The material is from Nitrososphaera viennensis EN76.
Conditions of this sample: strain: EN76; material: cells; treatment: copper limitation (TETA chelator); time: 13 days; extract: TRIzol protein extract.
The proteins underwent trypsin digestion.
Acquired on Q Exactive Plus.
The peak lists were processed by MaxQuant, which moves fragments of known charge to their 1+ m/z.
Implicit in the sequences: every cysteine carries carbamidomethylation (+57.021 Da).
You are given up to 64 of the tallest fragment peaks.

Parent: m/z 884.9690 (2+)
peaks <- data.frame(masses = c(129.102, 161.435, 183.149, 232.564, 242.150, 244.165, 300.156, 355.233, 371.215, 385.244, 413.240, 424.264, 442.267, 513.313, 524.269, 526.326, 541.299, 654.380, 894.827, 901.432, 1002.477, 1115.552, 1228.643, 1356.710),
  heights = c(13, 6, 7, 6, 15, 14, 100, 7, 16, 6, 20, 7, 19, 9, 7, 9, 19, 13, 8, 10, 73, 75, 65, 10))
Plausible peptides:
1. ADLLQLITDETNPTPK (near certain, 99%)
Mods: none
Calculated monoisotopic mass: 1767.9254 Da
Precursor mass error: -1.1 ppm
Matched intensity: 87%
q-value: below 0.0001
Species: Nitrososphaera viennensis
Labelled peaks: y1-H2O = 129.102, int. LQ = 242.150, y2 = 244.165, b3 = 300.156, int. LLQ = 355.233, a4 = 385.244, b4 = 413.240, y4 = 442.267, b5-NH3 = 524.269, b5 = 541.299, b6 = 654.380, y8 = 901.432, y9 = 1002.477, y10 = 1115.552, y11 = 1228.643, y12 = 1356.710